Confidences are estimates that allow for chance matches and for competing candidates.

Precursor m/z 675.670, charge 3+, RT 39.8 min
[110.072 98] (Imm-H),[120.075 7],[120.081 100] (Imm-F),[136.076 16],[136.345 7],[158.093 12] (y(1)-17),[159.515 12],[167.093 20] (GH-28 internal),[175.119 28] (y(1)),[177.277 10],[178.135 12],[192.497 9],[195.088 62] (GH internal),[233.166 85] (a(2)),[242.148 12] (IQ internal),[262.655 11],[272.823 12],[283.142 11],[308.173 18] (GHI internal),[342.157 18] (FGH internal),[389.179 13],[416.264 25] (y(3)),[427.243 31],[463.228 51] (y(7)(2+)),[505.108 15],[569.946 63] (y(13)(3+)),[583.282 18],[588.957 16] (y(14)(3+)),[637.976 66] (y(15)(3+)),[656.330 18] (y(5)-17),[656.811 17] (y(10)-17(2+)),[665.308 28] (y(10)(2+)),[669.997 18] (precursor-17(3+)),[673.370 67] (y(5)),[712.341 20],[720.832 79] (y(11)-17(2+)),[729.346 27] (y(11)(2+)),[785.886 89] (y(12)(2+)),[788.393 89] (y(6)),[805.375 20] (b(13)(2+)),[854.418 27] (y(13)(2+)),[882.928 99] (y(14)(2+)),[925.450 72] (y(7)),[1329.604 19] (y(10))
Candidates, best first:
* LFGHIQEFQHDQELQR, probability 0.99
Formula: C90H133N27O27; Calculated mass: 2023.9864 Da; Share of listed intensity explained: 87%; Backbone bonds with an ion: 11 of 15; Measured neutral mass: 2023.988 Da

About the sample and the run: Species sampled: Homo sapiens. The method of fragmentation was HCD.